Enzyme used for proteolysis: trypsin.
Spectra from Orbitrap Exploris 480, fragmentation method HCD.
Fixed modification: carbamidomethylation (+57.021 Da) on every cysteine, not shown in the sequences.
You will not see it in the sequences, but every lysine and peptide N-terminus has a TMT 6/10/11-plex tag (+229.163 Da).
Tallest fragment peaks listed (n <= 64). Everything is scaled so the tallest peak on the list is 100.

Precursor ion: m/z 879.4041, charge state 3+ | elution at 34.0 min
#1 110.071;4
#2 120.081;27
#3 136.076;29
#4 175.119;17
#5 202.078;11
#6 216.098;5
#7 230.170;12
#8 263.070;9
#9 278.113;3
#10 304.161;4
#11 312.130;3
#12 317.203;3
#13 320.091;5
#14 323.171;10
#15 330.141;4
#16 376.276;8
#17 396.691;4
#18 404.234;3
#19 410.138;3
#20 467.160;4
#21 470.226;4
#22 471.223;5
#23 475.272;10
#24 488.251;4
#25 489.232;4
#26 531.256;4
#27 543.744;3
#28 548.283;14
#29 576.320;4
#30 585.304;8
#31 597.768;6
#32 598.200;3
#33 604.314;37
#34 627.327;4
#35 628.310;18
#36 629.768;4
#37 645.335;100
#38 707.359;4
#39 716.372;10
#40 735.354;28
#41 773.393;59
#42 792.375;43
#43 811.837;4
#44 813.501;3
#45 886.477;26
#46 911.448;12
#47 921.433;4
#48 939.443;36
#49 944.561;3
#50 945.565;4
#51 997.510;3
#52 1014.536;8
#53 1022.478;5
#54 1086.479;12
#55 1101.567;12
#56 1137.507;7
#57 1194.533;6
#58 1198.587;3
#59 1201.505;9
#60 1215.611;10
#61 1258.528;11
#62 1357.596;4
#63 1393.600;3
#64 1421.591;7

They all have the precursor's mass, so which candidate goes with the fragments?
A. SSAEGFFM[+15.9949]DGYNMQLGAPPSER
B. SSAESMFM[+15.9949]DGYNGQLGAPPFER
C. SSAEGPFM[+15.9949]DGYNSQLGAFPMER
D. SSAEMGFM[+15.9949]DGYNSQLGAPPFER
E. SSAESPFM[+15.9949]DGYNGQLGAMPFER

D
b and y ions matched to peaks: 8 for A, 13 for B, 7 for C, 22 for D and 7 for E.

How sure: 0.99
Assignments: 175.12 [y1], 304.16 [y2], 548.28 [y4], 645.34 [y5], 323.17 [y5 2+], 716.37 [y6], 773.39 [y7], 886.48 [y8], 1014.54 [y9], 1101.57 [y10], 1215.61 [y11], 317.20 [b1], 404.23 [b2], 475.27 [b3], 604.31 [b4], 735.35 [b5], 792.38 [b6], 939.44 [b7], 1086.48 [b8], 1201.51 [b9], 1258.53 [b10], 1421.59 [b11], 531.26 [y4-NH3], 627.33 [y5-H2O], 628.31 [y5-NH3], 997.51 [y9-NH3], 1198.59 [y11-NH3], 921.43 [b7-H2O], 1022.48 [b8-CH4SO], 1137.51 [b9-CH4SO], 1194.53 [b10-CH4SO], 1357.60 [b11-CH4SO], 576.32 [a4], 707.36 [a5], 911.45 [a7], 1393.60 [a11], 216.10 [internal SQ], 263.07 [internal M[+15.9949]D], 278.11 [internal YN], 312.13 [internal NSQ-H2O], 320.09 [internal M[+15.9949]DG], 330.14 [internal NSQ], 410.14 [internal FM[+15.9949]D], 467.16 [internal GFM[+15.9949]D], 471.22 [internal PPFE], 120.08 [immonium F], 136.08 [immonium Y], 230.17 [whole tag]